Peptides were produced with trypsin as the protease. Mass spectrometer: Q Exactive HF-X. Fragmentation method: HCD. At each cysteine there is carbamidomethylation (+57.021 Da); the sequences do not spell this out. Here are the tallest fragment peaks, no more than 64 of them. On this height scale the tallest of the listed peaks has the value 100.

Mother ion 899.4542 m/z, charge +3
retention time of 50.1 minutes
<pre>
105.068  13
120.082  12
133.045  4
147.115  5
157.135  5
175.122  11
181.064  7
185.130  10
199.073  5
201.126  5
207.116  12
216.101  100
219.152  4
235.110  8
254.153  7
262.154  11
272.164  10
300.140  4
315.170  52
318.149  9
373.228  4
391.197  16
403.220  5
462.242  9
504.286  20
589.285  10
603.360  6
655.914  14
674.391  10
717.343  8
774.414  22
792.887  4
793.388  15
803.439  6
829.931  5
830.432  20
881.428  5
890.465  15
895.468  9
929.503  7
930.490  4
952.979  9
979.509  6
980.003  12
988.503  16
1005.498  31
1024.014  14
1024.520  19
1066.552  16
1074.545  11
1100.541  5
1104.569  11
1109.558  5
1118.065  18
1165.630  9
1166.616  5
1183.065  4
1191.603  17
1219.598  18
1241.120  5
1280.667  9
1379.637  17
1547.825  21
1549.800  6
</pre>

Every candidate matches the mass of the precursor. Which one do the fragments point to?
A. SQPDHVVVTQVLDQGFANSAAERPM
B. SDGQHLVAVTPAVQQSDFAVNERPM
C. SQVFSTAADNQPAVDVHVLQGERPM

Which one? C, SQVFSTAADNQPAVDVHVLQGERPM.

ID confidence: 99%
Fragment annotation: 120.082: F immonium, 199.073: b2-NH3, 207.116: int. FS-CO, 216.101: b2, 235.110: int. FS, 315.170: b3, 403.220: y3, 462.242: b4, 589.285: y5, 717.343: y6, 774.414: y14^2, 829.931: y15-NH3^2, 830.432: y7, 895.468: y16^2, 929.503: y8, 952.979: y17^2, 988.503: y18^2, 1024.014: y19^2, 1024.520: y19^2 isotope, 1066.552: y9, 1074.545: y20^2, 1109.558: y21-NH3^2, 1118.065: y21^2, 1165.630: y10, 1191.603: y22^2, 1241.120: y23^2, 1280.667: y11, 1547.825: y14